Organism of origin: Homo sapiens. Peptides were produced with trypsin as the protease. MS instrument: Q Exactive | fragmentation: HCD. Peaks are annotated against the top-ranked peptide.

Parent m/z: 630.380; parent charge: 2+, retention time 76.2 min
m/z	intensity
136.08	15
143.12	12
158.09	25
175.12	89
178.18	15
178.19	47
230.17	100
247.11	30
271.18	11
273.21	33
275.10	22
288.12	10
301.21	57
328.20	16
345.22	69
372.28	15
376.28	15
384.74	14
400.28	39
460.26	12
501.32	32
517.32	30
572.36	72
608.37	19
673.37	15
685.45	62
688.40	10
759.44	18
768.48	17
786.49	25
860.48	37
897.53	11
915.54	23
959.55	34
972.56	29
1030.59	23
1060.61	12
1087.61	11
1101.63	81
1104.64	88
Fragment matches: 158.09 (y1-NH3) | 175.12 (y1) | 230.17 (tag ion) | 271.18 (y2-NH3) | 273.21 (a1) | 288.12 (internal TEG) | 301.21 (b1) | 328.20 (y3-NH3) | 345.22 (y3) | 372.28 (a2) | 400.28 (b2) | 501.32 (b3) | 572.36 (b4) | 685.45 (b5) | 688.40 (y6) | 759.44 (y7) | 768.48 (b6-H2O) | 786.49 (b6) | 860.48 (y8) | 897.53 (b7-H2O) | 915.54 (b7) | 959.55 (y9) | 972.56 (b8)
Ranking:
* (+229.16)-AVTALTEGLR | very strong
Modified residues: a TMT 6/10/11-plex tag on the N-terminus | Molecular formula: C52[13C]4H99N14[15N]O17 | Calculated mass: 1258.7448 Da | Share of listed intensity explained: 65% | Bond coverage: 9 of 9 | Source protein: Dehydrogenase/reductase SDR family member 11 (DHRS11, Q6UWP2) | Specificity: one end was not made by the enzyme